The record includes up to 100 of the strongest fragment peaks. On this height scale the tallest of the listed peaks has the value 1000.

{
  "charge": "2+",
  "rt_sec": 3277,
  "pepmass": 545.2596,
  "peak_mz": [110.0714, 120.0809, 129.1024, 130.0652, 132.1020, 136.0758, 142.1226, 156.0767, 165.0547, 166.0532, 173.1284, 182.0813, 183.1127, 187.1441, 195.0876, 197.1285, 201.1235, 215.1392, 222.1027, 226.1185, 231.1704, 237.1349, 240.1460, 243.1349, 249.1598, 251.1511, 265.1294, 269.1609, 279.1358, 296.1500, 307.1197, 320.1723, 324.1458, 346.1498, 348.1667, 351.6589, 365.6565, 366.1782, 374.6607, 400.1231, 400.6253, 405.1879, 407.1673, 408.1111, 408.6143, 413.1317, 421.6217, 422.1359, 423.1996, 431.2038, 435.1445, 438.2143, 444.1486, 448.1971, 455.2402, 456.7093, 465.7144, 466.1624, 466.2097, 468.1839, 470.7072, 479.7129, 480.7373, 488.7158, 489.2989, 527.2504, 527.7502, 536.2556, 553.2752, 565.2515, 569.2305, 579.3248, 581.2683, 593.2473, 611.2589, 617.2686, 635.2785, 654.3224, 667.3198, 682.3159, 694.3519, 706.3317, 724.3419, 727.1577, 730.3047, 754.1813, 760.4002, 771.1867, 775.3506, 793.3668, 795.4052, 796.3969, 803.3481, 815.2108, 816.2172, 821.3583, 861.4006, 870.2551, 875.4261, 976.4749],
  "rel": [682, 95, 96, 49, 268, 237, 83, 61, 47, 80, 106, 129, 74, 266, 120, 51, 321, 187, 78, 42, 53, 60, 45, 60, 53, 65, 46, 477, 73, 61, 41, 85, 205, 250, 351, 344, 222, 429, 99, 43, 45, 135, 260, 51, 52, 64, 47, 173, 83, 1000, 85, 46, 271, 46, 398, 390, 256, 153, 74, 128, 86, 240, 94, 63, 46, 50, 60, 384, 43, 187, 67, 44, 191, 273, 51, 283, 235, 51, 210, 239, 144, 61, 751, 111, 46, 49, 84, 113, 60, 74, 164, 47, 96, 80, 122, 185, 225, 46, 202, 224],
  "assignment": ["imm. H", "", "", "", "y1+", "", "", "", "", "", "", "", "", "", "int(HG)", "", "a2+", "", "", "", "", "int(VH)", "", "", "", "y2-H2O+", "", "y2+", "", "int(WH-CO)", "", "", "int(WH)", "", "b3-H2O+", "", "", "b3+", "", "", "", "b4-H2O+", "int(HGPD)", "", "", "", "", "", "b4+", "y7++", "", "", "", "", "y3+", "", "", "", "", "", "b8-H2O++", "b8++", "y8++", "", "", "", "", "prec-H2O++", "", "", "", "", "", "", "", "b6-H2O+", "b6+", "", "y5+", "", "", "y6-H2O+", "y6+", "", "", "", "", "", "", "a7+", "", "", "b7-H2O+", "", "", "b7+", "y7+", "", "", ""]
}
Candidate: EVHGPDWHL
Match confidence: firm, 99%
Precursor mass error: +0.6 ppm | Matched intensity: 50% | Bonds covered: 7 of 8 | Organism: Homo sapiens | Neutral mass: 1088.505 Da | Residues whose order the peaks leave open: P5-D6

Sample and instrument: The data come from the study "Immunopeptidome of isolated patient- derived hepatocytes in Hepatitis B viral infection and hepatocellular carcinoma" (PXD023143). Origin (species): Homo sapiens. Note that the peptides were measured with no protease digestion. Precursors were fragmented using HCD; instrument: Orbitrap Fusion Lumos.